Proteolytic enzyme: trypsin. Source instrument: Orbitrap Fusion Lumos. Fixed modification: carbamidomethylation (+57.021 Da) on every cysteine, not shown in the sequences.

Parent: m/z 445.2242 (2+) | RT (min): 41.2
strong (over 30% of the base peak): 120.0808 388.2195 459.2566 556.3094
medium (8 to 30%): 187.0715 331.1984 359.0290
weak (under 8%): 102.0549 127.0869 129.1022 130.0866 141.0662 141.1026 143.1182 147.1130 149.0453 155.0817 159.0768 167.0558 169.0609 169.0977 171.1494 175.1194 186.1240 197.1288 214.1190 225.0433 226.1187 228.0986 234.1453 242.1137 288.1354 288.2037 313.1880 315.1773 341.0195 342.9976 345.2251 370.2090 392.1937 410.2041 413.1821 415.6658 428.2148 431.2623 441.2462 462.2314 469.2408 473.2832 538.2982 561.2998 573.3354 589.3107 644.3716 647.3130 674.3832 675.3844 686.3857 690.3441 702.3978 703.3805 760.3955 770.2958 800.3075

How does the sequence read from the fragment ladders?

The neutral mass of the precursor (m/z 445.2242, 2+) is 888.434 Da.

y ladder as read from the C-terminus, with water plus a proton (19.018) as the base:
y1 147.1130: +128.0952 = K
y2 234.1453: +87.0323 = S
y3 331.1984: +97.0531 = P
y4 388.2195: +57.0211 = G
y5 459.2566: +71.0371 = A
y6 556.3094: +97.0528 = P
y7 703.3805: +147.0711 = F
y8 760.3955: +57.0150 = G
From the end of the y ladder to the whole peptide (MH+): 129.05 = E

The spectrum matches EGFPAGPSK, whose calculated mass is 888.434 Da.

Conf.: very high
Ions assigned:
mz,ion
102.0549,a1
120.0808,imm F
127.0869,internal GP-CO
129.1022,y1-H2O
130.0866,y1-NH3
141.1026,internal PA-CO
147.1130,y1
155.0817,internal GP
159.0768,a2
169.0609,b2-H2O
169.0977,internal PA
187.0715,b2
226.1187,internal PAG
234.1453,y2
242.1137,internal GPS
313.1880,y3-H2O
331.1984,y3
370.2090,y4-H2O
388.2195,y4
410.2041,internal PAGPS
413.1821,b4-H2O
441.2462,y5-H2O
459.2566,y5
538.2982,y6-H2O
556.3094,y6
703.3805,y7
760.3955,y8